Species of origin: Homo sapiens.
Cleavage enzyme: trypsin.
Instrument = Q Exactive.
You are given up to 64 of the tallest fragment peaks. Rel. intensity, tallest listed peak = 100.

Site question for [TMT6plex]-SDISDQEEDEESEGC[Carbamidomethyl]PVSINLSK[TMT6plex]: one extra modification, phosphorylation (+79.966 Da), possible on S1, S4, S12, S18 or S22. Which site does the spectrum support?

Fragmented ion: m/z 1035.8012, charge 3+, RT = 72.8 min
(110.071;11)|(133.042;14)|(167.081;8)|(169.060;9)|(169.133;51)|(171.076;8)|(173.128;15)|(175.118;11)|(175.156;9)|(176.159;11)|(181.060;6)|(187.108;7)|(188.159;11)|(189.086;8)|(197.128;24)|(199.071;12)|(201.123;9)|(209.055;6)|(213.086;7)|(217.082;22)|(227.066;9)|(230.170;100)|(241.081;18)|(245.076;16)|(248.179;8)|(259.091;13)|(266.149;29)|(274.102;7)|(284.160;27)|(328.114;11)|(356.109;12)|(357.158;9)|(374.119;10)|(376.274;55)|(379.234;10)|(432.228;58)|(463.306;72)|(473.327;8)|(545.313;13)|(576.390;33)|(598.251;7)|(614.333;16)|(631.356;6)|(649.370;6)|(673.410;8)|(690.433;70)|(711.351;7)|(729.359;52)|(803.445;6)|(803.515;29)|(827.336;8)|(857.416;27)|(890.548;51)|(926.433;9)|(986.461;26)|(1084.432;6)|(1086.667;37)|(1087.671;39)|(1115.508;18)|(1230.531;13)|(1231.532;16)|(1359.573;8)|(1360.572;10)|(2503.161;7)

It sits on S4: [TMT6plex]-SDIS[Phospho]DQEEDEESEGC[Carbamidomethyl]PVSINLSK[TMT6plex]. The fragment evidence, b2 at 432.228 and b3 at 545.313, agrees with S4 but not with S1. The evidence from b5 at 827.336 and b7 at 1084.432 fits S4 and not S12. The signal assigned to b5 at 827.336, y6 at 890.548 and y8 at 1086.667 is compatible with S4 and not with S18.

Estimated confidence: 99%
Assigned peaks:
230.170	tag ion
463.306	y2
690.433	y4
432.228	b2
376.274	y1
729.359	b5-H3PO4
169.133	internal PV-CO
890.548	y6
1087.671	y8 iso1
1086.667	y8
576.390	y3
266.149	internal PVS-H2O
803.515	y5
857.416	b6-H3PO4
284.160	internal PVS
986.461	b7-H3PO4
197.128	internal PV
217.082	internal ES
1115.508	b8-H3PO4
241.081	internal EE-H2O
1231.532	b9-H3PO4 iso1
245.076	internal ED
614.333	b4-H3PO4
173.128	internal SI-CO
133.042	imm(C(cam))
1230.531	b9-H3PO4
259.091	internal EE
545.313	b3
199.071	internal ES-H2O
356.109	internal EED-H2O
374.119	internal EED
1360.572	b10-H3PO4 iso1
227.066	internal ED-H2O
201.123	internal SI
357.158	internal C[Carbamidomethyl]PV
1359.573	b10-H3PO4
827.336	b5
673.410	y4-NH3
189.086	internal ES-CO
274.102	internal SEG
187.108	internal VS
1084.432	b7